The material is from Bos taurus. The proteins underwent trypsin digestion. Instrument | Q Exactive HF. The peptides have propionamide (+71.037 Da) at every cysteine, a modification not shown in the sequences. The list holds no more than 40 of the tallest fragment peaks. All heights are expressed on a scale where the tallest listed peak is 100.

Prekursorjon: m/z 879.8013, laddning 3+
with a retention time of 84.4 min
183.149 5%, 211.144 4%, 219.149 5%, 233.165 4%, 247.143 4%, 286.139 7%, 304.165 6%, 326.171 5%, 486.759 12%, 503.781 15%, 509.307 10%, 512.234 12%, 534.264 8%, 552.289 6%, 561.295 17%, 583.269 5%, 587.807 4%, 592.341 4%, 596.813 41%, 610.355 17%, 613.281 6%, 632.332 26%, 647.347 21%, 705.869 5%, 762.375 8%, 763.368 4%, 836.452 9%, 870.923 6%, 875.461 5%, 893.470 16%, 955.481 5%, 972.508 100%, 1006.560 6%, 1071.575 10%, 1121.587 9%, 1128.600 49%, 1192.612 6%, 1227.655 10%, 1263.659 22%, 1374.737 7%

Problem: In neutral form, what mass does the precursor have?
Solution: 2636.382 Da, i.e. (m/z − 1.00728) × 3.

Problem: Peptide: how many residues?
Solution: Residue count: 26.

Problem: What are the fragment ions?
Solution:
m/z 534.26: y5
m/z 647.35: y6
m/z 762.38: y7
m/z 875.46: y8
m/z 972.51: y9
m/z 486.76: y9^2+
m/z 1071.58: y10
m/z 1128.60: y11
m/z 1227.66: y12
m/z 1374.74: y13
m/z 211.14: b2
m/z 509.31: b5
m/z 610.36: b6
m/z 836.45: b8
m/z 893.47: b9
m/z 1006.56: b10
m/z 1121.59: b11
m/z 1192.61: b12
m/z 1263.66: b13
m/z 955.48: y9-NH3
m/z 592.34: b6-H2O
m/z 183.15: a2
m/z 219.15: FV-CO internal
m/z 247.14: FV internal
m/z 286.14: GLD internal
m/z 304.17: FVG internal
m/z 326.17: PLD internal
m/z 512.23: PEGLD internal
m/z 583.27: PEGLDA internal

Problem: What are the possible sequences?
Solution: LPVQATPEGLDAAFVGVPLDIGTSNR
Confidence: 95%
Alternative assignments: PLVQATPEGLDAAFVGVPLDIGTSNR - 5%
The peaks leave doubt about the order of one residue pair.

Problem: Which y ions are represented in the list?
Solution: y5, y6, y7, y8, y9, y10, y11, y12 and y13.

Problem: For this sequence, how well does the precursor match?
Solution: Calculation gives m/z 879.8009, hence an error of +0.4 ppm.

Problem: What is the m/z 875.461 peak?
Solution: The ion observed at m/z 875.461 is y8. It represents the last 8 residues (LDIGTSNR), charge 1+.

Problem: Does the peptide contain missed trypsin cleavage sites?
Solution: No, none.